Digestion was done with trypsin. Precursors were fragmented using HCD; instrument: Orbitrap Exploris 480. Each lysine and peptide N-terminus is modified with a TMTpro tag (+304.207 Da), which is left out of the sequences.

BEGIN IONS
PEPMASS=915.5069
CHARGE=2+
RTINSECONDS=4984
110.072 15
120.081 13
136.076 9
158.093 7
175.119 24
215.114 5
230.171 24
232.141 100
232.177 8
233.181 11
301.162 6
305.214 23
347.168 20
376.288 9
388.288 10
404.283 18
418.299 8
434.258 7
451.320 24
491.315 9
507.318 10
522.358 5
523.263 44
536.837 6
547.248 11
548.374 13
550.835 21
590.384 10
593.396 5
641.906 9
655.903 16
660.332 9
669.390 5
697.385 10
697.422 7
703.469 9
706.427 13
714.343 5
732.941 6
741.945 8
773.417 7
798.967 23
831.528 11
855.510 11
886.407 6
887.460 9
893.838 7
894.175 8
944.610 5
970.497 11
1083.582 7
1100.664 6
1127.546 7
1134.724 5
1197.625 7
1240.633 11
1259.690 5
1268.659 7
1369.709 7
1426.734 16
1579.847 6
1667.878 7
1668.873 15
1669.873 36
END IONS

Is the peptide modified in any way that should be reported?
No, none to report.

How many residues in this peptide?
It has 13 residues.

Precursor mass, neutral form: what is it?
1828.999 Da, i.e. (m/z − 1.00728) × 2.

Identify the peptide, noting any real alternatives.
VSVIQLFTDANYR, 0.99

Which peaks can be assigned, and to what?
y1	175.119
y4	523.263
y7	886.407
y9	1127.546
y10	1240.633
y12	1426.734
b1	404.283
b2	491.315
b3	590.384
b4	703.469
b5	831.528
b6	944.610
y1-NH3	158.093
a1	376.288
immonium F	120.081
immonium Y	136.076
tag ion	305.214

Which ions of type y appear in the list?
y1, y4, y7, y9, y10 and y12.

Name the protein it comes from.
Solute carrier family 2, facilitated glucose transporter member 2 (Slc2a2, P14246), residues 288 to 300.

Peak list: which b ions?
b1, b2, b3, b4, b5 and b6.

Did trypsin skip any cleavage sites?
Zero missed sites.